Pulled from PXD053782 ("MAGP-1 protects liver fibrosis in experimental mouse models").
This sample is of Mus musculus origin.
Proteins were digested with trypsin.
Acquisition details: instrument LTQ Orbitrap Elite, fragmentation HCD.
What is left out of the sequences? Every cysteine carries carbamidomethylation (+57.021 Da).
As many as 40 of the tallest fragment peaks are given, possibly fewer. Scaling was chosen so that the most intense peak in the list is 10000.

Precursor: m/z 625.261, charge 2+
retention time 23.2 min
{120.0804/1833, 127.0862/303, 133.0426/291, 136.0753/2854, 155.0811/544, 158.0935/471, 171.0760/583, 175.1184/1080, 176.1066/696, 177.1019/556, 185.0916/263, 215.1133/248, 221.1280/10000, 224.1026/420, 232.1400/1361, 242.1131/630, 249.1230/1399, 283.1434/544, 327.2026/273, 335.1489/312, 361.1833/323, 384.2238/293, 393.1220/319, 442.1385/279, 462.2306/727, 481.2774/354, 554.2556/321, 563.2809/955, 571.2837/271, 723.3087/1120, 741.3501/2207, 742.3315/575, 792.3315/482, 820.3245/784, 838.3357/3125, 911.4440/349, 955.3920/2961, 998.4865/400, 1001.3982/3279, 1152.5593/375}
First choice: TFYS[Formyl]CTTEGR [good]
Calculated monoisotopic mass: 1248.5081 Da
Backbone bonds with an ion: 8 of 9
Source protein: Fibronectin (Fn1, P11276)
Protein positions: 370-379
Organism: Mus musculus
Stretches of unproven order: T1-F2
Ion assignments:
221.1280 → a2
1001.3982 → y8
838.3357 → y7
136.0753 → imm Y
120.0804 → imm F
249.1230 → b2
232.1400 → y2
723.3087 → y6
175.1184 → y1
563.2809 → y5
820.3245 → y7-H2O
462.2306 → y4
158.0935 → y1-NH3
361.1833 → y3
133.0426 → imm C(cam)
215.1133 → y2-NH3